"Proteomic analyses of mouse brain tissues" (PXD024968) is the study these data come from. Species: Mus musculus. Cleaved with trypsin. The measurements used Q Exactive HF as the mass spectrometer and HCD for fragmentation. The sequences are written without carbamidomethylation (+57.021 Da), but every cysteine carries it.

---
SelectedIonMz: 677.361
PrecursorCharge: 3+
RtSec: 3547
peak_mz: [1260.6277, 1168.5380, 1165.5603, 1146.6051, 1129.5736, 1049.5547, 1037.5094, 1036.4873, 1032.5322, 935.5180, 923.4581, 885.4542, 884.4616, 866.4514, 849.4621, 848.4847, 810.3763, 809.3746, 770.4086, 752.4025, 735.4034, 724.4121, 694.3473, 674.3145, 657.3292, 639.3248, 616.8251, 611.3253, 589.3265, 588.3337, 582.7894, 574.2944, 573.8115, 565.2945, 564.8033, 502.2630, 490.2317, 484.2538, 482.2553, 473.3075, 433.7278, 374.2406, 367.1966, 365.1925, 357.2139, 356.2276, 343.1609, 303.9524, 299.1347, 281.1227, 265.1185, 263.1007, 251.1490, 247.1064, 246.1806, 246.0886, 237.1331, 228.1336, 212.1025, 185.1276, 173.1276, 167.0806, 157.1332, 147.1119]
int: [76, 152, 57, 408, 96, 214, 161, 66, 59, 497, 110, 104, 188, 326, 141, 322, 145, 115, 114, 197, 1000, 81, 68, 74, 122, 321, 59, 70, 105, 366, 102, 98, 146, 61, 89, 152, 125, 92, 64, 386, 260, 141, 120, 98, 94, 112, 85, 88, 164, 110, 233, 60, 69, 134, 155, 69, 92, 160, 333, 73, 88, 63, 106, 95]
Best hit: EYKVHINPNSLFDVQVK [0.99]
Elemental formula: C93H144N24O27
Calculated mass: 2029.0633 Da
Bond coverage: 12 of 16
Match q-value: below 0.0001
Measured neutral mass: 2029.061 Da
Peak annotations: 147.1119 y1; 212.1025 int NP; 228.1336 int IN; 237.1331 int VH; 246.1806 y2; 251.1490 int HI; 263.1007 int FD; 265.1185 a2; 281.1227 int PNS-H2O; 299.1347 int PNS; 343.1609 int DVQ; 356.2276 y3-H2O; 357.2139 y3-NH3; 365.1925 int HIN; 374.2406 y3; 433.7278 b7-H2O^2; 473.3075 y4; 482.2553 b8-H2O^2; 490.2317 int FDVQ; 502.2630 b4-H2O; 564.8033 y10-H2O^2; 565.2945 y10-NH3^2; 573.8115 y10^2; 582.7894 b10-H2O^2; 588.3337 y5; 639.3248 b5-H2O; 657.3292 b5; 674.3145 int PNSLFD; 735.4034 y6; 752.4025 b6-H2O; 770.4086 b6; 848.4847 y7; 866.4514 b7-H2O; 884.4616 b7; 935.5180 y8; 1032.5322 y9-NH3; 1049.5547 y9; 1129.5736 y10-NH3; 1146.6051 y10; 1165.5603 b10-NH3